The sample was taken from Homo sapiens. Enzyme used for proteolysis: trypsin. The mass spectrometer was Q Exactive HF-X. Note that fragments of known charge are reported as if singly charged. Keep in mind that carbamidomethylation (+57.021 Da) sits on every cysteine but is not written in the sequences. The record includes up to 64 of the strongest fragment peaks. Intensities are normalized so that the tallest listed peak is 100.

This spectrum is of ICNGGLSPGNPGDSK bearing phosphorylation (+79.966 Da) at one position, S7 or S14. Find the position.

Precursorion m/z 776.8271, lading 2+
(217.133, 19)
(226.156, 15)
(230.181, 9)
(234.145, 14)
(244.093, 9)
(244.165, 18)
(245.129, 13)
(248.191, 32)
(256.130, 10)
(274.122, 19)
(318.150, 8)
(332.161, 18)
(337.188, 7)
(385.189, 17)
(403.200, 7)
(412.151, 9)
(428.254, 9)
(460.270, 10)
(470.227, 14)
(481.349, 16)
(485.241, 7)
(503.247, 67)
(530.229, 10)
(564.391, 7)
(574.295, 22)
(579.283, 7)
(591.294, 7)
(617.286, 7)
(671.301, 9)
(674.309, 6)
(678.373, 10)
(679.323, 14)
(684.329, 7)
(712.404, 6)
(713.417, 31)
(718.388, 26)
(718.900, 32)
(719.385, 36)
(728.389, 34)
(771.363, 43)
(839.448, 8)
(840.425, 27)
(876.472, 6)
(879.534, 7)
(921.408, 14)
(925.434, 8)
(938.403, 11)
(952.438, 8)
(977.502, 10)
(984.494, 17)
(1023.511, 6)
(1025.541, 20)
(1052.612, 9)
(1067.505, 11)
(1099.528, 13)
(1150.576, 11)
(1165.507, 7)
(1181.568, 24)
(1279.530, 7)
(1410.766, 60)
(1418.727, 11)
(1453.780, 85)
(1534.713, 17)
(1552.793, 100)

With the modification on S7 there is a fit to y2+ at 234.145, y5+ at 503.247 and y8+ at 771.363; with it on S14 there is not. The site is S7: ICNGGLS[Phospho]PGNPGDSK.

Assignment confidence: 99%
Peak assignments: 234.145 [y2+], 274.122 [b2+], 485.241 [y5-H2O+], 503.247 [y5+], 617.286 [y6+], 671.301 [y14-H3PO4++], 674.309 [y7+], 771.363 [y8+], 952.438 [b10-H3PO4+], 1067.505 [y12-H3PO4+], 1181.568 [y13-H3PO4+], 1279.530 [y13+]